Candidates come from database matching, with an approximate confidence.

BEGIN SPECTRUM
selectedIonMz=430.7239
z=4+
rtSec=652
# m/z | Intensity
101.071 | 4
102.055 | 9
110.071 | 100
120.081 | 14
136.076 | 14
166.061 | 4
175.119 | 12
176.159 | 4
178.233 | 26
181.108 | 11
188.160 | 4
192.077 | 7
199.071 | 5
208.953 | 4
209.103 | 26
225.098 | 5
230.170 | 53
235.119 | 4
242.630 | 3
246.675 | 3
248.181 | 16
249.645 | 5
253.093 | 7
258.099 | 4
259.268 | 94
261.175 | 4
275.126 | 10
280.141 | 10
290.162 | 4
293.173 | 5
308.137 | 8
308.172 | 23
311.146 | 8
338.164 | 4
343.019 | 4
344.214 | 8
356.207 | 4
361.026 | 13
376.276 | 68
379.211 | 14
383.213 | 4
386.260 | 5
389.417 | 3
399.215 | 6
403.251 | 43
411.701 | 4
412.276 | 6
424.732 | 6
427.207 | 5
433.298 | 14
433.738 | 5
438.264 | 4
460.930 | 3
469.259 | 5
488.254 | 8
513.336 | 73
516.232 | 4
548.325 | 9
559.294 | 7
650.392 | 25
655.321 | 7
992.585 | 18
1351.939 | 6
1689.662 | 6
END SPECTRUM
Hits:
1. VAHAFEQATDHHK(tmt), 99%
PTMs: a TMT 6/10/11-plex tag on K13
Chemical formula: C73[13C]4H115N22[15N]O22
Theoretical neutral mass: 1718.8692 Da
Error: -1.5 ppm
Matched intensity: 48%
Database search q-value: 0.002
Species: Bacillus subtilis
Precursor neutral mass: 1718.866 Da
Residues the ladder does not order: V1-H3, F5-E6
Identified fragments:
101.071	Imm-Q
102.055	Imm-E
110.071	Imm-H
120.081	Imm-F
230.170	whole tag
280.141	int(AHA)
290.162	b3-H2O
308.172	b3
376.276	y1
379.211	b4
383.213	y4 2+
424.732	y5-H2O 2+
427.207	int(AHAF)
433.738	y5 2+
469.259	y6 2+
513.336	y2
650.392	y3
655.321	b6

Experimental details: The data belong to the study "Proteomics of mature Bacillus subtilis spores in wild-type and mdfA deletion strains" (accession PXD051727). The biological source of the sample is Bacillus subtilis PY79. Recorded for this sample: strain: PY79; material: mature spores; extract: high pH reversed-phase peptide fraction; fraction: 2. The protease here was trypsin. Data were collected on Orbitrap Fusion.